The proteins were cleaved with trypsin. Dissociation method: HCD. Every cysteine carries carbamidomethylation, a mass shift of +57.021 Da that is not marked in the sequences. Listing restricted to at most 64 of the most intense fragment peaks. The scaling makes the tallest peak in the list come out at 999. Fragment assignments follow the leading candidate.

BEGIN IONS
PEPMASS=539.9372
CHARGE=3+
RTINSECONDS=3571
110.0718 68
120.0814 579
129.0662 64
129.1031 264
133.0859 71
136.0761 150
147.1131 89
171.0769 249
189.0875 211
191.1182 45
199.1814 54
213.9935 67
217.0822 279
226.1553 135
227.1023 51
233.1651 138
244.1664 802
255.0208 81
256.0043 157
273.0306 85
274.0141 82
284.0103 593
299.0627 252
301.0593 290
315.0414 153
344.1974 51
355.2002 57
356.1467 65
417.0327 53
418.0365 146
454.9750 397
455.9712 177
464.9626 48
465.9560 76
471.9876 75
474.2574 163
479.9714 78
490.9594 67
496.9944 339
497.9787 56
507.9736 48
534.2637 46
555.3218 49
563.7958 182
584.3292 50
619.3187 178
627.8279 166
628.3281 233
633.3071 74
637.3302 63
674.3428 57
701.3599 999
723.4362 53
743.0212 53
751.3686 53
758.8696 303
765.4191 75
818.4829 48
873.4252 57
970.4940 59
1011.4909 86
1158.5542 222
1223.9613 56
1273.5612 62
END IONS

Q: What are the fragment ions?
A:
147.1131 → y1
244.1664 → y2
474.2574 → y4
674.3428 → y6
970.4940 → y10
563.7958 → y11^2
627.8279 → y12^2
701.3599 → y13^2
758.8696 → y14^2
217.0822 → b2
873.4252 → b8
129.1031 → y1-H2O
226.1553 → y2-H2O
355.2002 → y3-H2O
619.3187 → y12-NH3^2
189.0875 → a2
534.2637 → p-NH3^3
129.0662 → internal AG
227.1023 → internal EP
120.0814 → F immonium
628.3281 → y12^2 isotope

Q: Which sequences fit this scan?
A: TDFQRPAGAAETEPK - very strong, 99%

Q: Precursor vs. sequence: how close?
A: The theoretical value, m/z 539.9338, yields a relative error of +6.4 ppm.